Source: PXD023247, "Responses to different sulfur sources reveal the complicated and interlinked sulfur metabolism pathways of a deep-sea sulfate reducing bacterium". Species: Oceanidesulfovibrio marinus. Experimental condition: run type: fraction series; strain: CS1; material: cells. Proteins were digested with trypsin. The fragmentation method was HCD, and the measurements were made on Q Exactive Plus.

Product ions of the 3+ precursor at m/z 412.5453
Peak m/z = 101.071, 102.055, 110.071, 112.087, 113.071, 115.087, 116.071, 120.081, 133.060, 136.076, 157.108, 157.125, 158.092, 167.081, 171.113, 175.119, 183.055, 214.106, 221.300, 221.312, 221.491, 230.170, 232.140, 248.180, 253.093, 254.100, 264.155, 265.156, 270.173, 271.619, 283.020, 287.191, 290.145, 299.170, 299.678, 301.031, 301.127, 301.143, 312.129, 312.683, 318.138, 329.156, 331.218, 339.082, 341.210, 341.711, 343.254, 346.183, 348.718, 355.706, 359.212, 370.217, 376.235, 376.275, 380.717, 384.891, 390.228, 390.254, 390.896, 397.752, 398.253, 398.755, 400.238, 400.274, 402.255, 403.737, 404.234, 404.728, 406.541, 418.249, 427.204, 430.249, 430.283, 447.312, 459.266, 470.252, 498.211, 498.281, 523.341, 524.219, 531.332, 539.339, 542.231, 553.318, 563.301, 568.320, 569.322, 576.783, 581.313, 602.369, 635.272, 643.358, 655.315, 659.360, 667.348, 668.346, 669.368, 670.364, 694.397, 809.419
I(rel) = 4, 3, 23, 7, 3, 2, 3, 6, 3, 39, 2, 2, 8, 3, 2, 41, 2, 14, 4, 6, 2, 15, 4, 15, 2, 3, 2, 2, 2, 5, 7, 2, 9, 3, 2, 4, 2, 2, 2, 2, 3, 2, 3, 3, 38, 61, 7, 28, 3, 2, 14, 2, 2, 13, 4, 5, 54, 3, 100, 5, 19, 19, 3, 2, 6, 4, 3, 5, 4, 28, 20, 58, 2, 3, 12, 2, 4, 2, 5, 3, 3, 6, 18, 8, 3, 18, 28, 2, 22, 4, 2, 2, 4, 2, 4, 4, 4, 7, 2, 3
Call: (tmt)-TSYLDHDR (99%)
Monoisotopic mass: 1234.6145 Da
Precursor error: -0.4 ppm
Cleavages seen: 7 of 7
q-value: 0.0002
Protein: Ectoine hydrolase DoeA (doeA, A0ABX6NH58)
Neutral mass: 1234.614 Da
Stretches of unproven order: none
Peak labels: 110.071: immonium H | 112.087: immonium R-NH3 | 136.076: immonium Y | 157.108: y1-H2O | 158.092: y1-NH3 | 175.119: y1 | 214.106: y3++ | 230.170: tag ion | 271.619: y4++ | 290.145: y2 | 331.218: b1 | 390.254: a2 | 400.238: b2-H2O | 406.541: precursor-H2O+++ | 418.249: b2 | 427.204: y3 | 524.219: y4-H2O | 542.231: y4 | 553.318: a3 | 563.301: b3-H2O | 581.313: b3 | 655.315: y5 | 694.397: b4 | 809.419: b5